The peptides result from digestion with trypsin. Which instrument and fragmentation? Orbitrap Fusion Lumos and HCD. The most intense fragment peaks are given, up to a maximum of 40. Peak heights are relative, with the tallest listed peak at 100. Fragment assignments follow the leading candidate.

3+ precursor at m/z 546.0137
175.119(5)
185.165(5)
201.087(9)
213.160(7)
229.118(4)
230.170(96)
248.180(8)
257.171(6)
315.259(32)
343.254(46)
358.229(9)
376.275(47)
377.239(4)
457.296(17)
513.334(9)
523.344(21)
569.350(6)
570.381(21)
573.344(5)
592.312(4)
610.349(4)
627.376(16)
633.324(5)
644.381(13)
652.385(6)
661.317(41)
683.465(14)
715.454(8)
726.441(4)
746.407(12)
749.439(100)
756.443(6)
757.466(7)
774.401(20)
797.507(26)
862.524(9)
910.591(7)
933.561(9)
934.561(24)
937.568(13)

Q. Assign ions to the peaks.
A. y1 +K(+229.16) 376.28 | y2 +H 513.33 | y2++ 257.17 | y3 +N 627.38 | y4 +V 726.44 | b1 +(+229.16)-Q 358.23 | b2 +V 457.30 | b3 +I 570.38 | b4 +I 683.47 | b5 +N 797.51 | b6 +L 910.59 | y3-NH3 610.35 | intact tag 230.17

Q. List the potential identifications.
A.
1) (+229.16)-QVIINLVNHK(+229.16)	99%